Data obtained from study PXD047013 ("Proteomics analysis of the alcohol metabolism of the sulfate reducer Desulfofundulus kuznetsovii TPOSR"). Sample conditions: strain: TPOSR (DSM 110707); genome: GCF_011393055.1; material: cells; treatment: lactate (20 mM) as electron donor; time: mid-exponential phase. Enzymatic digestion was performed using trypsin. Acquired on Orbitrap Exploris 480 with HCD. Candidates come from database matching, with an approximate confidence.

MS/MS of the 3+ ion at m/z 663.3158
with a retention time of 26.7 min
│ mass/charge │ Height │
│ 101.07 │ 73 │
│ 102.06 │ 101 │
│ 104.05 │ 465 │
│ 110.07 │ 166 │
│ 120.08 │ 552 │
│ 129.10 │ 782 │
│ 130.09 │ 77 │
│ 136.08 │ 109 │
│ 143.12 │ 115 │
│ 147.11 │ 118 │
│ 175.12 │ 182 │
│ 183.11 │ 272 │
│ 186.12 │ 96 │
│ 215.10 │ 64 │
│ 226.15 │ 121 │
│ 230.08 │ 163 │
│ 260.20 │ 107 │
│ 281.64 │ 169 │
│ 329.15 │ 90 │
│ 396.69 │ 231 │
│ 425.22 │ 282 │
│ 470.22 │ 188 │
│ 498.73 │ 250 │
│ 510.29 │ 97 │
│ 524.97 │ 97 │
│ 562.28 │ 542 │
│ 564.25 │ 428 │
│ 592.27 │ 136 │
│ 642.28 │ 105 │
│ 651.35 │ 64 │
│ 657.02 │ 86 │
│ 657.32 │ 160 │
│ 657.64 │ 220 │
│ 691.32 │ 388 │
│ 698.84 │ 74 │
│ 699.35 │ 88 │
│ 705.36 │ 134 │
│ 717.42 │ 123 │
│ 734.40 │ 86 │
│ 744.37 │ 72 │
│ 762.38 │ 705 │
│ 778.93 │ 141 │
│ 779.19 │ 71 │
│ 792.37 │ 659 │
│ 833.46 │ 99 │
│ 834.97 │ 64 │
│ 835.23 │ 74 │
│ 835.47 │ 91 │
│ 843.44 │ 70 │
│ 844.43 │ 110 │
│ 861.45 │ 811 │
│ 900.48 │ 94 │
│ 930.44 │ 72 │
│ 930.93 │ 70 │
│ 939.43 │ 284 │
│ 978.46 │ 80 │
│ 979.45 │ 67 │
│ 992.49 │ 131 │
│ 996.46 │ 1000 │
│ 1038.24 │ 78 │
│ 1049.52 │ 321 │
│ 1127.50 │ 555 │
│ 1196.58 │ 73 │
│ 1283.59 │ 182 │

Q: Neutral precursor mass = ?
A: Computed: 1986.926 Da. Method: (m/z − 1.00728) × 3.

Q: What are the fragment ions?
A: 175.12 y1 +R | 425.22 y3 +SY | 562.28 y4 +H | 281.64 y4^2 | 691.32 y5 +E | 792.37 y6 +T | 396.69 y6^2 | 939.43 y7 +F | 470.22 y7^2 | 996.46 y8 +G | 498.73 y8^2 | 1127.50 y9 +M | 564.25 y9^2 | 1283.59 y11 +GV | 698.84 y12^2 +L | 186.12 b2 +KG | 592.27 b5 +NEY | 705.36 b6 +L | 762.38 b7 +G | 861.45 b8 +V | 992.49 b9 +M | 1049.52 b10 +G | 1196.58 b11 +F | 744.37 b7-H2O | 843.44 b8-H2O | 844.43 b8-NH3 | 833.46 a8 | 657.64 prec-NH3^3 | 102.06 imm. E | 104.05 imm. M | 110.07 imm. H | 120.08 imm. F | 136.08 imm. Y | 699.35 y12^2 M+1

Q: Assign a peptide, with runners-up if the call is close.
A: KGNEYLGVMGFTEHSYR 99%

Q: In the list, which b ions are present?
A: b2, b5, b6, b7, b8, b9, b10 and b11.

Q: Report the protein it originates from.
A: HD domain-containing protein (GFC01_15795, A0A6N7IU95, Desulfofundulus thermobenzoicus), residues 19 to 35; the same sequence is also encoded elsewhere (other genes: 1).

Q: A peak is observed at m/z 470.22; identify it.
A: The m/z 470.22 peak is y7^2, meaning the last 7 residues (FTEHSYR), charge 2+.